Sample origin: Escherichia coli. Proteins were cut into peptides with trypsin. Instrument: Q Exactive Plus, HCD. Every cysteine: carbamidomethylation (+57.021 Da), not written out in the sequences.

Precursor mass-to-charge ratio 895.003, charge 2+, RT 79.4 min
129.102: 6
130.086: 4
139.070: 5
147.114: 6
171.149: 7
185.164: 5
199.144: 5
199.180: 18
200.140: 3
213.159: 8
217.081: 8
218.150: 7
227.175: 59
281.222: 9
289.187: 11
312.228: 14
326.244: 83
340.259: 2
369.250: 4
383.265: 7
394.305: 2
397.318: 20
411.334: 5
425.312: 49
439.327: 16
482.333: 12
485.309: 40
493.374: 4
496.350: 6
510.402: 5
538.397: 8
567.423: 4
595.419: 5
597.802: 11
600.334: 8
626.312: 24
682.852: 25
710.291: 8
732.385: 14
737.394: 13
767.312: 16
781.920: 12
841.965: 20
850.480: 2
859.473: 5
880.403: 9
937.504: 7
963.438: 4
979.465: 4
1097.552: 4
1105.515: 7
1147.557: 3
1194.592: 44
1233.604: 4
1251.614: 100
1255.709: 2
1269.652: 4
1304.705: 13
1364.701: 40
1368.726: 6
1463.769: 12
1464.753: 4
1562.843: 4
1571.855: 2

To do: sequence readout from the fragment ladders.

Given a precursor m/z of 895.003 and a charge of 2+, the neutral mass equals 1787.991 Da.

y series read C-terminus first; origin at water plus a proton (19.018):
y1 147.114: +128.096 = K
y2 218.150: +71.036 = A
y3 289.187: +71.037 = A
y5 485.309: +196.122 = possibly P + V (order not shown)
y6 600.334: +115.025 = D
y7 737.394: +137.060 = H
y8 850.480: +113.086 = L/I
y9 937.504: +87.024 = S
y11 1194.592: +257.088 = possibly C(+57.02) + P, or E + Q (order not shown)
y12 1251.614: +57.022 = G
y13 1364.701: +113.087 = L/I
y14 1463.769: +99.068 = V
y15 1562.843: +99.074 = V
From the final y ion to the full peptide (MH+): 226.16 = possibly L/I + L/I

b series | from N-terminus | start H+ (1.007):
b2 227.175: +226.168 = possibly L/I + L/I
b3 326.244: +99.069 = V
b4 425.312: +99.068 = V
b5 538.397: +113.085 = L/I
b6 595.419: +57.022 = G
b(n) 1304.705: +709.286 = a gap of unknown composition
b(n) 1571.855: +267.150 = a gap of unknown composition
From: last b ion; to: whole peptide (MH+ - H2O); difference: 199.13 = possibly A + K (order not shown)

From these steps alone: <226.168>VVLG<257.088>SLHD<196.122>AAK. Each L may be isoleucine.

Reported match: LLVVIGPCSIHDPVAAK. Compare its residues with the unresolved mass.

- LL: calculated 226.168, observed 226.168
- PC[Carbamidomethyl]: calculated 257.083, observed 257.088
- PV: calculated 196.121, observed 196.122
Its calculated mass is 1787.997 Da, and the precursor gives 1787.991.

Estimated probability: 99%
Fragment ions:
y1-18 129.102
y1-17 130.086
y1 147.114
VV-28 internal 171.149
LV-28 internal 185.164
VV internal 199.144
a2 199.180
y2-18 200.140
LV internal 213.159
y2 218.150
b2 227.175
y3 289.187
LVV internal 312.228
b3 326.244
VVIG internal 369.250
a4 397.318
b4 425.312
y5 485.309
a5 510.402
b5 538.397
a6 567.423
b6 595.419
y11^2+ 597.802
y6 600.334
y12^2+ 626.312
y13^2+ 682.852
PCSIHD internal 710.291
y14^2+ 732.385
y7 737.394
y15^2+ 781.920
y8 850.480
y9 937.504
y11 1194.592
y12-18 1233.604
y12 1251.614
b12 1304.705
y13 1364.701
y14 1463.769
y15 1562.843
b15 1571.855